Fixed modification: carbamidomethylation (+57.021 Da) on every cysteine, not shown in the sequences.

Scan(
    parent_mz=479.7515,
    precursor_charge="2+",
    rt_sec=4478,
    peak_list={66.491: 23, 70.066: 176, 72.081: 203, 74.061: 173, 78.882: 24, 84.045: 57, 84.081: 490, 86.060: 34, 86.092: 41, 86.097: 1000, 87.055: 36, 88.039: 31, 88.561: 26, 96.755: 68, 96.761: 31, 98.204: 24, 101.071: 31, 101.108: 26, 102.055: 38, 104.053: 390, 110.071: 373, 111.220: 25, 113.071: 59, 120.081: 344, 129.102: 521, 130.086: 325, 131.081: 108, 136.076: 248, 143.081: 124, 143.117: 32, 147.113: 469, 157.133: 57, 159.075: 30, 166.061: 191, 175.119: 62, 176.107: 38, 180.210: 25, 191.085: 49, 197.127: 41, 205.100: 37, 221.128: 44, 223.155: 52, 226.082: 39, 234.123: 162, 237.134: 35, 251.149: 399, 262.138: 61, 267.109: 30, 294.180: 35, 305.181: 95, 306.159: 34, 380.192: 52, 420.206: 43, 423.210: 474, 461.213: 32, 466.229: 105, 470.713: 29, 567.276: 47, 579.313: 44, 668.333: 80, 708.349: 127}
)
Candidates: {"LHEIGFDK": 0.99}
Mods: none
Mass error: -3.7 ppm
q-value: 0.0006
Residues whose order the peaks leave open: G5-F6
Explained peaks: 147.113 = y1 +K | 262.138 = y2 +D | 466.229 = y4 +GF | 579.313 = y5 +I | 708.349 = y6 +E | 423.210 = y7++ +H | 251.149 = b2 +LH | 380.192 = b3 +E | 129.102 = y1-H2O | 130.086 = y1-NH3 | 223.155 = a2 | 267.109 = HE internal | 84.045 = imm(E-H2O) | 84.081 = imm(K-NH3) | 86.097 = imm(L/I) | 88.039 = imm(D) | 101.108 = imm(K) | 102.055 = imm(E) | 110.071 = imm(H) | 120.081 = imm(F)

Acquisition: Species: Trichoplax sp. H2. Experimental condition: material: whole animals. The protease here was trypsin. Precursors were fragmented using HCD; instrument: Q Exactive.